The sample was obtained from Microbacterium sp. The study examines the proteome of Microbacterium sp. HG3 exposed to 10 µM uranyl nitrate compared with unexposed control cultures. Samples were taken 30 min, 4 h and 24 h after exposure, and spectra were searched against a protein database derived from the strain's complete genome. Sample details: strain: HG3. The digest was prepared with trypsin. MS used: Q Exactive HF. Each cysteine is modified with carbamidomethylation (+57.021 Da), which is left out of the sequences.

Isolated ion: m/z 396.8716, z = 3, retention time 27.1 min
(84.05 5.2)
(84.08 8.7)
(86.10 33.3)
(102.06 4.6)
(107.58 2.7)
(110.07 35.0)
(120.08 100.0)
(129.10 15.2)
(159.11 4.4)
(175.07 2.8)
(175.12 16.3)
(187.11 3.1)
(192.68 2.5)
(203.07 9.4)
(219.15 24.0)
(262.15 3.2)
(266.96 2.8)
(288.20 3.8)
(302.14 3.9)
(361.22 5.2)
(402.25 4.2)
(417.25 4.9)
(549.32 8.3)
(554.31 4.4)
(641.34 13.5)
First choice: FVSDVSHELR
Match probability: 0.99
PTMs: none; Elemental formula: C52H81N15O17; Calculated mass: 1187.5935 Da; Share of listed intensity explained: 84%; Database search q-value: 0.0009
Labelled peaks:
84.05,immonium E-H2O
86.10,immonium L/I
102.06,immonium E
110.07,immonium H
120.08,immonium F
159.11,int. VS-CO
175.07,int. SD-CO
175.12,y(1)
187.11,int. VS
203.07,int. SD
219.15,a(2)
288.20,y(2)
302.14,int. VSD
417.25,y(3)
554.31,y(4)
641.34,y(5)